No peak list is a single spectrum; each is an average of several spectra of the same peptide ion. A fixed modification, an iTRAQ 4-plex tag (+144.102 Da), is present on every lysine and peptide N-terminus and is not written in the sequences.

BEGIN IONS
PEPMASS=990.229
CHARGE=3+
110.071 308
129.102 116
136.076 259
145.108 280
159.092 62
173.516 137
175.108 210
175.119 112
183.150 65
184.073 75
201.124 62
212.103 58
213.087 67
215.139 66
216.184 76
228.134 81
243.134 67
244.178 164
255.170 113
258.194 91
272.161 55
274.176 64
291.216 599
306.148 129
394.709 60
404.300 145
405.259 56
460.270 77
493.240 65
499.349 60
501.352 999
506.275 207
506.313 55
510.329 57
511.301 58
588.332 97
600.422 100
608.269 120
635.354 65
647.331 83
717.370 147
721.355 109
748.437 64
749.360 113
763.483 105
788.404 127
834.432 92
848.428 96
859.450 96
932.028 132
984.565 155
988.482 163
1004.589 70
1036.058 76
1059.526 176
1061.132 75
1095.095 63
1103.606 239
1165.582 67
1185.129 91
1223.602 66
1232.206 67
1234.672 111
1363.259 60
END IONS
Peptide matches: {"VFDNEVIEKIKDDLDYVPLK": "99%"}
Calculated monoisotopic mass: 2967.6656 Da
Organism: Plasmodium falciparum
Residues the ladder does not order: F2-D3, N4-E5, E8-D12, D13-D15
Matched peaks:
* 136.076 = immonium Y
* 145.108 = tag ion
* 215.139 = IE-CO internal
* 216.184 = a1
* 243.134 = IE internal
* 244.178 = b1
* 291.216 = y1
* 404.300 = y2
* 501.352 = y3
* 506.275 = b3
* 600.422 = y4
* 721.355 = a5
* 749.360 = b5
* 763.483 = y5
* 848.428 = b6
* 932.028 = b12 2+
* 984.565 = prec-NH3 3+
* 1004.589 = y13 2+
* 1061.132 = y14 2+
* 1095.095 = b15-NH3 2+
* 1103.606 = b15 2+
* 1185.129 = b16 2+
* 1232.206 = y17 2+
* 1234.672 = b17 2+
* 1363.259 = y19 2+

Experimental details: The sample analysed here came from Plasmodium falciparum. Which fragmentation method? HCD.